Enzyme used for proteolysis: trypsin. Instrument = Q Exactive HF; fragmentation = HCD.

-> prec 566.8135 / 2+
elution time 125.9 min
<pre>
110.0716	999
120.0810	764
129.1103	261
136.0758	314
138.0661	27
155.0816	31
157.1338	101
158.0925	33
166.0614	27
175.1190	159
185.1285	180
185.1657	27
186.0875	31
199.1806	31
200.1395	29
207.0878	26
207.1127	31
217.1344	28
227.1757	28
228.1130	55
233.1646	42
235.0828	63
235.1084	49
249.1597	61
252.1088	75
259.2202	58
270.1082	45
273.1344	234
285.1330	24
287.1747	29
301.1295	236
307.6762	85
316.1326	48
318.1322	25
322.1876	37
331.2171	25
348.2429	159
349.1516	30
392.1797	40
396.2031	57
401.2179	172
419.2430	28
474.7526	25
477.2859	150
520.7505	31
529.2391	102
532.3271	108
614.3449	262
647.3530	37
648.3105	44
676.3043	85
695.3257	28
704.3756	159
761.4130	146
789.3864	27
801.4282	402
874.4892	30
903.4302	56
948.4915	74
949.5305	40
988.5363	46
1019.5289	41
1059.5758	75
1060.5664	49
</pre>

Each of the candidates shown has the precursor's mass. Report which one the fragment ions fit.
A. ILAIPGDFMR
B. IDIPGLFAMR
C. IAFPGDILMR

Answer: C, IAFPGDILMR.

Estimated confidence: confident
Peak identities:
mz,ion
120.0810,Imm-F
801.4282,y7+
185.1285,b2+
401.2179,y7++
175.1190,y1+
704.3756,y6+
532.3271,y4+
157.1338,a2+
948.4915,y8+
270.1082,internal PGD
1019.5289,y9+
647.3530,y5+
158.0925,y1-NH3+
419.2430,y3+
474.7526,y8++